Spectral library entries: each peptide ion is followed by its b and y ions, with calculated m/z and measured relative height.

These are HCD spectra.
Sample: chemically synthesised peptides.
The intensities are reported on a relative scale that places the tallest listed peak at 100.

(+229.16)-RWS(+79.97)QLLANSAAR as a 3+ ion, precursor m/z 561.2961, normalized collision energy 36
175.119 98 y1+
193.639 27 b1++
246.156 8 y2+
286.679 9 b2++
317.193 12 y3+
370.178 6 b3++
386.271 20 b1+
404.225 22 y4+
434.207 3 b4++
490.749 15 b5++
518.268 44 y5+
547.292 10 b6++
582.810 5 b7++
589.305 100 y6+
639.831 5 b8++
702.389 67 y7+
815.473 22 y8+
943.532 12 y9+

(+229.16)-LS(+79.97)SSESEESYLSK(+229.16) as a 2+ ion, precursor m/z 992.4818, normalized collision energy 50
343.254 100 b1+
376.276 77 y1+
463.308 74 y2+
576.392 26 y3+

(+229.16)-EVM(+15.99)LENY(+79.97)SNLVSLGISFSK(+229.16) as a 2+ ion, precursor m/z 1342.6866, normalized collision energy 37
359.213 94 b1+
376.276 69 y1+
458.281 67 b2+
463.308 55 y2+
605.317 24 b3+
610.376 36 y3+
697.408 100 y4+
718.401 13 b4+
810.492 25 y5+
847.443 26 b5+
867.514 84 y6+
980.598 42 y7+
1067.630 100 y8+
1166.698 30 y9+
1279.782 12 y10+
1480.857 15 y12+

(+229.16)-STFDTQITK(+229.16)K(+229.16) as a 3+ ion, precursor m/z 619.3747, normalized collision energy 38
317.202 26 b1+
367.270 6 y2++
376.276 50 y1+
417.794 22 y3++
418.250 18 b2+
474.336 17 y4++
538.366 11 y5++
565.318 12 b3+
588.889 100 y6++
646.403 13 y7++
680.345 86 b4+
719.937 14 y8++
733.534 12 y2+
740.924 14 b9++
770.461 17 y9++
781.393 13 b5+
834.581 26 y3+
909.452 20 b6+
947.665 10 y4+
1022.536 6 b7+
1075.724 2 y5+
1123.583 6 b8+